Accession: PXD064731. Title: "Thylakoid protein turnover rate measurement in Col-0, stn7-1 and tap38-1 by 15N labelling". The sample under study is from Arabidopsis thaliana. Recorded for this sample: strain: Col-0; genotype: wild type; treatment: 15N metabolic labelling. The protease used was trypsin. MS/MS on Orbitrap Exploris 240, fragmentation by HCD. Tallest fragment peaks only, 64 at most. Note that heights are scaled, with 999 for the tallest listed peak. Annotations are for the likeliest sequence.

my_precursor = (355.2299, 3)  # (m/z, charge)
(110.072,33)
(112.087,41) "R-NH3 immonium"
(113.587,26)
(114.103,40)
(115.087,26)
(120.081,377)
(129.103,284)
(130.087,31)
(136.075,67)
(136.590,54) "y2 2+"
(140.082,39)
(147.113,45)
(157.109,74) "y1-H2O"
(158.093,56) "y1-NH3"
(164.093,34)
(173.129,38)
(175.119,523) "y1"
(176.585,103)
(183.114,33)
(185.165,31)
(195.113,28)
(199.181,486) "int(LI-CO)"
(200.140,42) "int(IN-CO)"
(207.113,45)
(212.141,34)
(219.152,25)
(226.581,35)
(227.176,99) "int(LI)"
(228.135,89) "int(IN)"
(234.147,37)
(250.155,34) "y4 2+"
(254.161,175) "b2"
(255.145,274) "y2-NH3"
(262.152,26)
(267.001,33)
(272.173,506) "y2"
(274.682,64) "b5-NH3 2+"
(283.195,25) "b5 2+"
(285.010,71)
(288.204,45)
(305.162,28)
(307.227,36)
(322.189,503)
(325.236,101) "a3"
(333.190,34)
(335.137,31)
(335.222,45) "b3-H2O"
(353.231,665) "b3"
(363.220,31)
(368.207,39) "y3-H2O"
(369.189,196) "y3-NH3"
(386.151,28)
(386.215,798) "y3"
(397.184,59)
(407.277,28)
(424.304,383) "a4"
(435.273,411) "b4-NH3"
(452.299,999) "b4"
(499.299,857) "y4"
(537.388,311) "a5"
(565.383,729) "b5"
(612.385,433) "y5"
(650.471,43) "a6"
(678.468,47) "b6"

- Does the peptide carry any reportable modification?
  No modification to report.

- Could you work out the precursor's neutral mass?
  Result 1062.668 Da; calc: (m/z − 1.00728) × 3.

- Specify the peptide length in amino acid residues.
  The peptide has 9 residues.

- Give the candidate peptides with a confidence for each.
  RPVVLINPR
Confidence: confident, 99%
Next best: none found

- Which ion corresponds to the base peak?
  The peak at m/z 452.299 comes from b4, that is, the first 4 residues (RPVV), charge 1+.

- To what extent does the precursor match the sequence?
  We calculate m/z 355.2293, so the error is +1.6 ppm.